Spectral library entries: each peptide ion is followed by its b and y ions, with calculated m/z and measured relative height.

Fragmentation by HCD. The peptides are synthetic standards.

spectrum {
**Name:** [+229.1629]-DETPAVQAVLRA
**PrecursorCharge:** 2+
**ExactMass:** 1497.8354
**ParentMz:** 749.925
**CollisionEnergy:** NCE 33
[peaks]
- 246.16 [13.0] (y(2))
- 345.20 [95.0] (b(1))
- 359.24 [12.0] (y(3))
- 458.31 [10.0] (y(4))
- 462.78 [2.0] (y(9)++)
- 474.24 [100.0] (b(2))
- 529.35 [12.0] (y(5))
- 575.29 [84.0] (b(3))
- 657.40 [14.0] (y(6))
- 672.34 [2.0] (b(4))
- 705.40 [41.0] (b(11)++)
- 743.38 [83.0] (b(5))
- 756.47 [10.0] (y(7))
- 827.51 [7.0] (y(8))
- 842.45 [46.0] (b(6))
- 924.56 [72.0] (y(9))
- 970.50 [19.0] (b(7))
- 1025.61 [31.0] (y(10))
- 1041.54 [21.0] (b(8))
- 1140.61 [12.0] (b(9))
- 1154.65 [35.0] (y(11))
- 1253.69 [5.0] (b(10))
}

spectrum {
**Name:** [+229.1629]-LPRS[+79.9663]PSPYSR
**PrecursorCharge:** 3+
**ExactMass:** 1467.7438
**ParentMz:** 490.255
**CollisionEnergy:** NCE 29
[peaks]
- 175.12 [4.0] (y(1))
- 261.64 [2.0] (y(4)++)
- 298.71 [11.0] (b(3)++)
- 343.25 [5.0] (b(1))
- 353.68 [2.0] (y(6)++)
- 382.21 [100.0] (b(4)++)
- 474.25 [7.0] (b(6)++)
- 522.27 [23.0] (y(4))
- 563.76 [2.0] (y(9)++)
- 604.31 [3.0] (b(8)++)
- 609.30 [1.0] (y(5))
- 647.82 [1.0] (b(9)++)
- 706.35 [52.0] (y(6))
}

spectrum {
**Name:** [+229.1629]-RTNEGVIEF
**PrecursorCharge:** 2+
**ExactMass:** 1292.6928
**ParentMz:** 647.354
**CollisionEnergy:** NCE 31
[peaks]
- 166.09 [17.0] (y(1))
- 295.13 [8.0] (y(2))
- 365.71 [9.0] (b(4)++)
- 394.22 [18.0] (b(5)++)
- 408.21 [5.0] (y(3))
- 443.75 [60.0] (b(6)++)
- 500.29 [56.0] (b(7)++)
- 564.81 [100.0] (b(8)++)
- 730.40 [6.0] (b(4))
- 787.43 [10.0] (b(5))
- 886.49 [59.0] (b(6))
- 999.58 [31.0] (b(7))
- 1128.62 [9.0] (b(8))
}

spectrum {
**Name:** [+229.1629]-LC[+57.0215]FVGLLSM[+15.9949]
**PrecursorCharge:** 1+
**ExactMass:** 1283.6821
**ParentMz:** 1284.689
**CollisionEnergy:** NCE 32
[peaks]
- 253.09 [3.0] (y(2))
- 343.25 [16.0] (b(1))
- 366.17 [2.0] (y(3))
- 503.28 [28.0] (b(2))
- 650.35 [57.0] (b(3))
- 749.42 [70.0] (b(4))
- 806.44 [74.0] (b(5))
- 919.53 [100.0] (b(6))
- 1032.61 [65.0] (b(7))
- 1119.64 [24.0] (b(8))
}

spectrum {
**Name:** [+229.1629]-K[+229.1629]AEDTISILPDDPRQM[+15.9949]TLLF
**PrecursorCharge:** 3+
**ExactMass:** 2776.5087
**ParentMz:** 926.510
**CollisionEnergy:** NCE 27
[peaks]
- 166.09 [1.0] (y(1))
- 279.17 [4.0] (y(2))
- 394.26 [2.0] (b(3)++)
- 451.77 [16.0] (b(4)++)
- 502.29 [5.0] (b(5)++)
- 558.84 [16.0] (b(6)++)
- 602.35 [34.0] (b(7)++)
- 658.89 [59.0] (b(8)++)
- 674.83 [11.0] (y(11)++)
- 715.44 [100.0] (b(9)++)
- 731.37 [4.0] (y(12)++)
- 821.48 [4.0] (b(11)++)
- 878.99 [60.0] (b(12)++)
- 902.53 [1.0] (b(4))
- 927.52 [3.0] (b(13)++)
- 1021.55 [44.0] (y(8))
- 1116.67 [2.0] (b(6))
- 1136.58 [2.0] (y(9))
- 1203.70 [2.0] (b(7))
- 1250.18 [2.0] (b(18)++)
- 1316.78 [3.0] (b(8))
- 1348.66 [19.0] (y(11))
- 1429.87 [4.0] (b(9))
- 1461.74 [2.0] (y(12))
- 1661.86 [1.0] (y(14))
}

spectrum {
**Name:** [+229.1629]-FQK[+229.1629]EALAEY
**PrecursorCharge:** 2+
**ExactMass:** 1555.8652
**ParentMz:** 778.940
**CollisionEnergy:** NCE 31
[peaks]
- 182.08 [2.0] (y(1))
- 311.12 [1.0] (y(2))
- 377.24 [7.0] (b(1))
- 496.30 [31.0] (b(4)++)
- 505.30 [6.0] (b(2))
- 531.82 [60.0] (b(5)++)
- 588.36 [85.0] (b(6)++)
- 623.88 [78.0] (b(7)++)
- 688.40 [100.0] (b(8)++)
- 862.56 [2.0] (b(3))
- 991.60 [5.0] (b(4))
- 1052.58 [4.0] (y(7))
- 1062.63 [6.0] (b(5))
- 1175.72 [4.0] (b(6))
- 1180.64 [6.0] (y(8))
- 1246.76 [3.0] (b(7))
}